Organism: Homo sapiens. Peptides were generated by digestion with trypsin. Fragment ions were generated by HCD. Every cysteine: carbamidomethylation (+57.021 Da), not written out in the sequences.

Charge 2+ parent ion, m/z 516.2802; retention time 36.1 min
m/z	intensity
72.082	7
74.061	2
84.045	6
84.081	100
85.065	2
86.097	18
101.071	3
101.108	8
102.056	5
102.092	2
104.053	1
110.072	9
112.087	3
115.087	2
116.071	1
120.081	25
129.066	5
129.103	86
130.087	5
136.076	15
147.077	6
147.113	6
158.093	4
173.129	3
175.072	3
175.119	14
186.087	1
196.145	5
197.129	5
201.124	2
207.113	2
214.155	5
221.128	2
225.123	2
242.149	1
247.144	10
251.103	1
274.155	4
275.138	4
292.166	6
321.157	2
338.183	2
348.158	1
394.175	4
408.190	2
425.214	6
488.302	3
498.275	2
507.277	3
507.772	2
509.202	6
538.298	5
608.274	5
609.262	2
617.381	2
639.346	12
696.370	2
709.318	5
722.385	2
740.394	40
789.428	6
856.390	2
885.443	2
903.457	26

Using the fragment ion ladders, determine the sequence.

Neutral precursor mass: 1030.546 Da, from m/z 516.2802 at charge 2+.

y ladder, starting at 19.018 for water plus a proton, read from the C-terminus:
y1 175.119: +156.101 = R
y2 338.183: +163.064 = Y
y3 425.214: +87.031 = S
y4 538.298: +113.084 = L/I
y5 639.346: +101.048 = T
y6 740.394: +101.048 = T
y7 903.457: +163.063 = Y
Intact peptide (MH+) less the final y ion: 128.10 = K

KYTTLSYR is the matched peptide, and its calculated mass is 1030.545 Da. The masses do not tell L from I, so that choice is not read from the ladders.

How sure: 0.99
Annotation: y1 at 175.119, y2 at 338.183, y3 at 425.214, y4 at 538.298, y5 at 639.346, y6 at 740.394, y7 at 903.457, b2 at 292.166, y1-NH3 at 158.093, y2-NH3 at 321.157, y3-NH3 at 408.190, y6-H2O at 722.385, y7-H2O at 885.443, b2-H2O at 274.155, b2-NH3 at 275.138, a1 at 101.108, p-H2O 2+ at 507.277, p-NH3 2+ at 507.772, Imm-T at 74.061, Imm-K-NH3 at 84.081, Imm-L/I at 86.097, Imm-R-NH3 at 112.087, Imm-Y at 136.076